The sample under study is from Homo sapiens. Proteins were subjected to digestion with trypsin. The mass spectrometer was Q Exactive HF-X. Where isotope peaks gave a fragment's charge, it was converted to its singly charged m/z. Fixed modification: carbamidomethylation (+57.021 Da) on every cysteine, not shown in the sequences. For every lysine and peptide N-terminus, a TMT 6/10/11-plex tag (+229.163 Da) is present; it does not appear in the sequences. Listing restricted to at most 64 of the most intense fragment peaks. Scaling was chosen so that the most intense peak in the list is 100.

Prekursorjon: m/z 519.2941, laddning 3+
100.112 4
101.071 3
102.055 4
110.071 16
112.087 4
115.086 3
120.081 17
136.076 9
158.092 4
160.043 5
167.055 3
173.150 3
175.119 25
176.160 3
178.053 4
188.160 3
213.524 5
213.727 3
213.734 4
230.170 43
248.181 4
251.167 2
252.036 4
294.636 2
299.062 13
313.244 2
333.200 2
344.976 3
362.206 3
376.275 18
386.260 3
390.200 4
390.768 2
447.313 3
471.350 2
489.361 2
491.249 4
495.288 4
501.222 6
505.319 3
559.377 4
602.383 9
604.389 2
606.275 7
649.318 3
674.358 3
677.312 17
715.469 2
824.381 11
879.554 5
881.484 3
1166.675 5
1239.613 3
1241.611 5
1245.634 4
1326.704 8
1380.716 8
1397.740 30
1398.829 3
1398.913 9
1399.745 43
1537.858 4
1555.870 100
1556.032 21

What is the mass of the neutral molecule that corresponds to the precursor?
1554.860 Da, the result of (m/z minus 1.00728) times 3.

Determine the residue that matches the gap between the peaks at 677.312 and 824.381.
The peaks are 147.069 apart, matching phenylalanine (F) with residue mass 147.068.

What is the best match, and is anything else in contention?
#1 CESAFLSKR (prob. 0.98)

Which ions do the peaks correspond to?
102.06: imm(E)
112.09: imm(R-NH3)
120.08: imm(F)
158.09: y1-NH3
175.12: y1
230.17: tag ion
362.21: a1
390.20: b1
491.25: a2
602.38: y3-NH3
606.28: b3
649.32: a4
677.31: b4
715.47: y4-NH3
824.38: b5
879.55: y5
1166.68: y8
1555.87: precursor

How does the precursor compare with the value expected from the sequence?
We calculate m/z 519.2937, so the error is +0.7 ppm.

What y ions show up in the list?
y1, y5 and y8.